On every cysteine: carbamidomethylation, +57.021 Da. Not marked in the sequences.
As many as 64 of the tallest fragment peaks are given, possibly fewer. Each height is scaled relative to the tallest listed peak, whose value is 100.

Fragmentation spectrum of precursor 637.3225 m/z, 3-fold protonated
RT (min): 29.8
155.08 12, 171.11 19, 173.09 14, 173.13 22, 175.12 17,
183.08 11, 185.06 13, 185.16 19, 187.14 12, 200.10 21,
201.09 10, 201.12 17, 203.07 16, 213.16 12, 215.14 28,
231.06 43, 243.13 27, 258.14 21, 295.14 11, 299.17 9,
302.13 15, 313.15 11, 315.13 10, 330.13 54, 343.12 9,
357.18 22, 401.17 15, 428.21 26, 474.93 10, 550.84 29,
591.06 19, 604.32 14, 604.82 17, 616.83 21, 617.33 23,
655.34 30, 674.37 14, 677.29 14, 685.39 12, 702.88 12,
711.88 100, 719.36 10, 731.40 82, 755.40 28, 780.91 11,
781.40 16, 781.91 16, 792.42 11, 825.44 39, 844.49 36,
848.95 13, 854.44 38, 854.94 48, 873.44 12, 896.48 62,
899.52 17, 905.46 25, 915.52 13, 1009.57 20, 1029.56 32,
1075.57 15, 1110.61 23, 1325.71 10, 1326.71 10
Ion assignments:
203.07 a2
231.06 b2
258.14 y2-H2O
302.13 a3
313.15 internal ASPG
330.13 b3
401.17 b4
655.34 y5
702.88 y14-H2O^2
711.88 y14^2
755.40 y15^2
781.91 y16-H2O^2
825.44 y7
896.48 y8
1009.57 y9
1110.61 y10
1325.71 y13
1326.71 y13+i
Candidate: DDVASPGGTTIAGIHELEK (near certain, 99%)
Elemental formula: C81H132N22O31; Matched intensity: 37%; Cleavages seen: 10 of 18; Order not shown by the fragments: G7-T9, G13-I14, H15-K19

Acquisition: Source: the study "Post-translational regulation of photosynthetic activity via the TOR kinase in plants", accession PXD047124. The sample is from Nicotiana benthamiana. Sample conditions: material: leaf; treatment: AZD-8055 (TOR inhibitor); dose: 10 µM. Enzyme used for proteolysis: trypsin. The peptide ions were fragmented by HCD; the mass spectrometer was Q Exactive.